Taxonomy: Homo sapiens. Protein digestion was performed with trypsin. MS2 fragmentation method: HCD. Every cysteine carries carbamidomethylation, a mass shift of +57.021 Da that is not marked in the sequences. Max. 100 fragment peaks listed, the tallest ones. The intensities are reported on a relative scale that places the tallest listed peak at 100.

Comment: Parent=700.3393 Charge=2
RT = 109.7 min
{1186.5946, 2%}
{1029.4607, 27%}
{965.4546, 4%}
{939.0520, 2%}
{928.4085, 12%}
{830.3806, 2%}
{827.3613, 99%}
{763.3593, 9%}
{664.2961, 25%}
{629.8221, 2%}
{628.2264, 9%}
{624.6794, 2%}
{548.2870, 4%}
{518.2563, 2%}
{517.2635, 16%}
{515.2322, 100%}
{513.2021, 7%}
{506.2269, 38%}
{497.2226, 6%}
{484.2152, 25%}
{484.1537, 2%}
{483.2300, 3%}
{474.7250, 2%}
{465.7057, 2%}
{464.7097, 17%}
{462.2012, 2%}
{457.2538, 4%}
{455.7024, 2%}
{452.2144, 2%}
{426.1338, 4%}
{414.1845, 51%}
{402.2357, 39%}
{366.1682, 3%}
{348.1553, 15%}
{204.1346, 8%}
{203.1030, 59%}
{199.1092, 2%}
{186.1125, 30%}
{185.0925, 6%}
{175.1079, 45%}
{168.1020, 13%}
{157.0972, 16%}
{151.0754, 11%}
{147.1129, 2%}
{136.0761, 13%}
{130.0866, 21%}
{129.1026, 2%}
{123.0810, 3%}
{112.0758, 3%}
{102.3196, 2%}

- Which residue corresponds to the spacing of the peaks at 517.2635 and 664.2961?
  The residue mass of methionine (M) with oxidation is 147.0354, which matches the gap of 147.0326.

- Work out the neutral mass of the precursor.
  1398.664 Da, the result of (m/z minus 1.00728) times 2.

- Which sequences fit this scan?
  LEKTTYM[Oxidation]DPTGK
How sure: 0.90

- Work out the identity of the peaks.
  y1-H2O (129.1026), y1-NH3 (130.0866), imm Y (136.0761), y1 (147.1129), internal TT-CO (175.1079), internal TT-H2O (185.0925), internal PT (199.1092), internal TT (203.1030), y2 (204.1346), internal TTY-H2O (348.1553), internal TTY (366.1682), y4 (402.2357), y7 2+ (414.1845), internal YM[Oxidation]D (426.1338), y8-H2O 2+ (455.7024), y8 2+ (464.7097), y9-CH4SO 2+ (483.2300), y9-H2O 2+ (506.2269), internal TTYM[Oxidation] (513.2021), y9 2+ (515.2322), y5 (517.2635), y6 (664.2961), y7-CH4SO (763.3593), y7 (827.3613), y8 (928.4085), y9-CH4SO (965.4546), y9 (1029.4607)

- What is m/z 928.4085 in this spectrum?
  The ion observed at m/z 928.4085 is y8. It represents the last 8 residues (TYMDPTGK), charge 1+.

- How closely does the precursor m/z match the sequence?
  Theoretical m/z 700.3423; mass error -4.3 ppm.